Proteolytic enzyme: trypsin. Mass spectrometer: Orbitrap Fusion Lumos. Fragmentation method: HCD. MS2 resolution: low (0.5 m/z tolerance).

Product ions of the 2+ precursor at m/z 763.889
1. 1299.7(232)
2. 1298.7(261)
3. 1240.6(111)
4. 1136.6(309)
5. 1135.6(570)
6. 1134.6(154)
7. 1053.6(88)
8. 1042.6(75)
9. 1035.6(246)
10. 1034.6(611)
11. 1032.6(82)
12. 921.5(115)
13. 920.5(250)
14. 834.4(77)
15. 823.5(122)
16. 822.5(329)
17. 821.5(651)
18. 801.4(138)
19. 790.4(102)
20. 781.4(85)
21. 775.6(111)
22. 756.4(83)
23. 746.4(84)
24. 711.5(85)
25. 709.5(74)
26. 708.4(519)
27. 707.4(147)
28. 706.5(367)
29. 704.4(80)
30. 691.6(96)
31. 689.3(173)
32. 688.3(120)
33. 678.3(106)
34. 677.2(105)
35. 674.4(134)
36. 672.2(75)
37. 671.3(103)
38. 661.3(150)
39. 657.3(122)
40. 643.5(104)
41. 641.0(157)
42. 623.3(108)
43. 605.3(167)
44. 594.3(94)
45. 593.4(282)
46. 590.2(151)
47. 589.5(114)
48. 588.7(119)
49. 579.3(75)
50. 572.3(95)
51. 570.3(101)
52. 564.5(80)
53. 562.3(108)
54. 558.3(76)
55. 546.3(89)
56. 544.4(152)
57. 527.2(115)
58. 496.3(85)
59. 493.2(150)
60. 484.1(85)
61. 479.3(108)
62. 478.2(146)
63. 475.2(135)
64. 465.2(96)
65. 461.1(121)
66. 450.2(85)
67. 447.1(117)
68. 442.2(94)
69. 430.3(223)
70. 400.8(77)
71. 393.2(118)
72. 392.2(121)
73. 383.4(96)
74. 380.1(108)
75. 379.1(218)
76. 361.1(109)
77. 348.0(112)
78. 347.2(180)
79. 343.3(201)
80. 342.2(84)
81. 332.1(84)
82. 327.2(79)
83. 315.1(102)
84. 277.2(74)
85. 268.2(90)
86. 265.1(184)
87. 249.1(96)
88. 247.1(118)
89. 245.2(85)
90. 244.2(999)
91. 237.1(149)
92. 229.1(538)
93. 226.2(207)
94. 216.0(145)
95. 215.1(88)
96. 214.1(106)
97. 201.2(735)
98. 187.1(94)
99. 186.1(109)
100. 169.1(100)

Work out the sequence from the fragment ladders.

The precursor ion (m/z 763.889, charge 2+) has a neutral mass of 1525.763 Da.

y ions read from the C-terminal end; the starting point is water plus a proton (19.018):
y2 244.2: +225.2 = possibly K/Q + P (order not shown)
y3 343.3: +99.1 = V
y4 430.3: +87.0 = S
y5 593.4: +163.1 = Y
y6 708.4: +115.0 = D
y7 821.5: +113.1 = L/I
y8 920.5: +99.0 = V
y9 1034.6: +114.1 = N
y10 1135.6: +101.0 = T
y11 1298.7: +163.1 = Y
From the last y ion to the intact peptide (MH+): 228.1 = possibly D + L/I, or E + V, or M + P, or N + N (order not shown)

For the b series, read from the N-terminus and start from a proton (1.007):
b2 229.1: +228.1 = possibly D + L/I, or E + V, or M + P, or N + N (order not shown)
b3 392.2: +163.1 = Y
b4 493.2: +101.0 = T

So far the sequence reads [228.1 Da]YTNVLDYSV[225.2 Da], with masses in place of the unread parts. Mass does not tell L from I, so L stands for either.

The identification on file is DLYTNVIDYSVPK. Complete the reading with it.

228.1: DL, 228.111 by calculation
225.2: PK, 225.148 by calculation
Peptide mass: 1525.766 Da (calculated).

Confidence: 0.99
Peak assignments:
201.2,a2
226.2,y2-H2O
229.1,b2
244.2,y2
343.3,y3
392.2,b3
430.3,y4
465.2,a4
475.2,b4-H2O
493.2,b4
579.3,a5
590.2,b5-NH3
593.4,y5
594.3,y5 M+1
688.3,b6-H2O
689.3,b6-NH3
706.5,b6 or y12++
708.4,y6
709.5,y6 M+1
801.4,b7-H2O
821.5,y7
822.5,y7 M+1
920.5,y8
921.5,y8 M+1
1034.6,y9
1035.6,y9 M+1
1135.6,y10
1136.6,y10 M+1
1298.7,y11
1299.7,y11 M+1